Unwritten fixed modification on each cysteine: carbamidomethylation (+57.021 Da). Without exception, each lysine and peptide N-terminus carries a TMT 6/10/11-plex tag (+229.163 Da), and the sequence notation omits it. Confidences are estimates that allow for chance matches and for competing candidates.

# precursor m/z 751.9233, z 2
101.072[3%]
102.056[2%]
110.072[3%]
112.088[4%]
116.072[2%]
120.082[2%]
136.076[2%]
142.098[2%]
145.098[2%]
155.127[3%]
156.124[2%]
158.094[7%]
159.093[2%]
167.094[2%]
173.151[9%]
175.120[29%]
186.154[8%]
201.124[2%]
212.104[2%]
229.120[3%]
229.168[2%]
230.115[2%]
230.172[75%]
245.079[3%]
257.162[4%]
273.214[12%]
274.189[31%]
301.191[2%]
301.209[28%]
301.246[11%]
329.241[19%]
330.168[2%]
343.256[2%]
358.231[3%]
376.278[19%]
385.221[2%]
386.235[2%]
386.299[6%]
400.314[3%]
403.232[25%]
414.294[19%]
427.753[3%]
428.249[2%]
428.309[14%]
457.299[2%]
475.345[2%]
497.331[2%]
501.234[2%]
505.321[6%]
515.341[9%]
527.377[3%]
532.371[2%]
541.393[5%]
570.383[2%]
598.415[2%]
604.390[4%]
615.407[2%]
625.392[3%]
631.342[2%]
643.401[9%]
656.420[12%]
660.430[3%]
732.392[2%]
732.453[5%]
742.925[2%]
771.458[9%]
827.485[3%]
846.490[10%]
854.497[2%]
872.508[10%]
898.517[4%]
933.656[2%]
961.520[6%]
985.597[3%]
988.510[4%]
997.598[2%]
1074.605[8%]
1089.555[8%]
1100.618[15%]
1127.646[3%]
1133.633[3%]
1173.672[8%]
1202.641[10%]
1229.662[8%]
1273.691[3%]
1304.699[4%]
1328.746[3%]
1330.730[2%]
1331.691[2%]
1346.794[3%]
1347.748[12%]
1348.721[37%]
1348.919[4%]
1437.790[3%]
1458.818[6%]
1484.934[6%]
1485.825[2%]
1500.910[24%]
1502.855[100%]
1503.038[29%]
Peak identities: 175.120 y1 +R; 274.189 y2 +V; 403.232 y3 +E; 631.342 y5 +LD; 732.392 y6 +T; 988.510 y8 +QQ; 1089.555 y9 +T; 1202.641 y10 +L; 301.209 b1 +A; 414.294 b2 +L; 515.341 b3 +T; 643.401 b4 +Q; 771.458 b5 +Q; 872.508 b6 +T; 985.597 b7 +L; 1100.618 b8 +D; 1229.662 b9 +E; 158.094 y1-17; 257.162 y2-17; 385.221 y3-18; 501.234 y4-17; 497.331 b3-18; 625.392 b4-18; 854.497 b6-18; 273.214 a1; 386.299 a2; 615.407 a4; 742.925 precursor-18^2; 330.168 TLD internal; 101.072 Imm-Q; 102.056 Imm-E; 112.088 Imm-R-17; 230.172 tag ion
Rank 1: ALTQQTLDEVR
Estimated probability: 99%
Runners-up: none
Chemical formula: C61[13C]4H112N17[15N]O22; Explained intensity: 43%; Source protein: Tryptophan--tRNA ligase (trpS, Q0KEA6); Protein's organism: Cupriavidus necator; Measured neutral mass: 1501.832 Da

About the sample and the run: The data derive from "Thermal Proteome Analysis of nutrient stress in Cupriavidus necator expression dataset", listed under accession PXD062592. Sample source (organism): Cupriavidus necator H16. Sample details: strain: H16; material: cells. Digestion of the proteins employed trypsin. Instrument of acquisition: Q Exactive. The software merged each recognised isotope cluster into one peak at charge 1.